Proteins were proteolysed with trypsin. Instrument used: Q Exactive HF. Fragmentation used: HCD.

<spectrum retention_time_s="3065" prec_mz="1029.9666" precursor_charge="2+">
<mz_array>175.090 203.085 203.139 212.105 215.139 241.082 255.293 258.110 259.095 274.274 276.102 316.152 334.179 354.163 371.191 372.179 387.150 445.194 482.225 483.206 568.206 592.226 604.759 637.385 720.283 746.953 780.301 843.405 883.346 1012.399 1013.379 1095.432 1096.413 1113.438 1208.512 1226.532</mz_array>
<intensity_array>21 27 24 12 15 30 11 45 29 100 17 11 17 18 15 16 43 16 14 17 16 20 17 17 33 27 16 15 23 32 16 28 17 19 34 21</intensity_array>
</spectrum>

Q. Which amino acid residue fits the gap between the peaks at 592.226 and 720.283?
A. They sit 128.057 apart, and that matches glutamine (Q) (residue mass 128.059).

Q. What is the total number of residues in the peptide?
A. Length: 17 residues.

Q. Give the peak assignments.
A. 203.139 = y2, 334.179 = y3, 316.152 = b3, 445.194 = b4, 592.226 = b5, 720.283 = b6, 883.346 = b7, 1012.399 = b8, 1113.438 = b9, 1226.532 = b10, 1095.432 = b9-H2O, 1096.413 = b9-NH3, 1208.512 = b10-H2O, 354.163 = internal EEL-H2O, 371.191 = internal LQE, 372.179 = internal EEL, 387.150 = internal QEE, 568.206 = internal EM[Oxidation]QY

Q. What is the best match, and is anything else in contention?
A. SDLEM[Oxidation]QYETLQEELMAL, 99%

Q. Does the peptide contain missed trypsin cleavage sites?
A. There are none.

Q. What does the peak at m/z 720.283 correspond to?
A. The signal at m/z 720.283 is annotated b6: the first 6 residues (SDLEMQ), charge 1+.

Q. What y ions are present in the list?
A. y2 and y3.